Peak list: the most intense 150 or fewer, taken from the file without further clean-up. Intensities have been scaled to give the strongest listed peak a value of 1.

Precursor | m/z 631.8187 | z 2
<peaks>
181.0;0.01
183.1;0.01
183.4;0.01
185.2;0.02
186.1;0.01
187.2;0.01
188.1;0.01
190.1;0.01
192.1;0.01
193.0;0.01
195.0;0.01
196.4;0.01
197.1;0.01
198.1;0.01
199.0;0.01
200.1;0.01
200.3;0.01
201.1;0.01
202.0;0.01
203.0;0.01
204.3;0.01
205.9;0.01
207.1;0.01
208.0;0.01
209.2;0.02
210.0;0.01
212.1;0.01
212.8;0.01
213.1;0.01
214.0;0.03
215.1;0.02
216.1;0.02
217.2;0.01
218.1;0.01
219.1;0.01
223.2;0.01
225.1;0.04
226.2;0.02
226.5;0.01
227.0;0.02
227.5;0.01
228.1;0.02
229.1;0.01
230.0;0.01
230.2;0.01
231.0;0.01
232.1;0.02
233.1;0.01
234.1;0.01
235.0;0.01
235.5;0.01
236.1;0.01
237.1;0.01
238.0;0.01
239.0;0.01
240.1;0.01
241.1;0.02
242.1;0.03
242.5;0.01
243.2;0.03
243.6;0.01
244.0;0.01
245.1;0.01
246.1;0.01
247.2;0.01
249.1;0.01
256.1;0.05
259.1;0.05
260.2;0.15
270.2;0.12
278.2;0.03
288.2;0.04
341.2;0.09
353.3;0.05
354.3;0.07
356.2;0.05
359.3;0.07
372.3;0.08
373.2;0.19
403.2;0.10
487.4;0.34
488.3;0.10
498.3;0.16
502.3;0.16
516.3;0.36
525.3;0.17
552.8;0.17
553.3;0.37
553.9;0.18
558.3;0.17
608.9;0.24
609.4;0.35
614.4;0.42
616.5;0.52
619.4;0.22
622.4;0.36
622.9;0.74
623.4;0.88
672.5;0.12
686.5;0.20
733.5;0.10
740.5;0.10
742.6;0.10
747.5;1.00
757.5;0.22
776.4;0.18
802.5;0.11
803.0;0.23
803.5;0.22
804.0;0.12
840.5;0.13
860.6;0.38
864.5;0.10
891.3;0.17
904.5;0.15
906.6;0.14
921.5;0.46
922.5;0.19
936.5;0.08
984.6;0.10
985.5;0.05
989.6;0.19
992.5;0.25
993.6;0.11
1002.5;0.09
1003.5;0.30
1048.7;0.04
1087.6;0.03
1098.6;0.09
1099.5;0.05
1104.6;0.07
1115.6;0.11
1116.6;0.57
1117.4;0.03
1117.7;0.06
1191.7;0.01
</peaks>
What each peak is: 260.2 (y2 +LK), 359.3 (y3 +V), 487.4 (y4 +Q), 616.5 (y5 +E), 747.5 (y6 +M), 860.6 (y7 +I), 989.6 (y8 +E), 403.2 (b4), 516.3 (b5 +I), 776.4 (b7 +ME), 904.5 (b8 +Q), 1003.5 (b9 +V), 1116.6 (b10 +L), 243.2 (y2-NH3), 341.2 (y3-H2O), 256.1 (b3-H2O), 498.3 (b5-H2O), 1098.6 (b10-H2O), 619.4 (a6), 622.9 (prec-H2O²⁺), 488.3 (y4+i)
Likeliest peptide: GSEEIMEQVLK
Assignment confidence: very strong
Modified residues: none; Theoretical neutral mass: 1261.6224 Da; Intensity explained: 41%; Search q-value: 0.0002; Measured neutral mass: 1261.623 Da; Order taken from the database: G1-E3

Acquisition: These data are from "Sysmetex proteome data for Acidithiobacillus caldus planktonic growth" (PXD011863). Species: Acidithiobacillus caldus. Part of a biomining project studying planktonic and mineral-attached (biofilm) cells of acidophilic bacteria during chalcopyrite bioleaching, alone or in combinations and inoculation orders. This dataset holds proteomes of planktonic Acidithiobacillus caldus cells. Sample details: material: planktonic cells. Enzyme used for proteolysis: trypsin. Acquired on LTQ Orbitrap Elite. Low-resolution MS/MS; allow 0.5 m/z on fragment masses.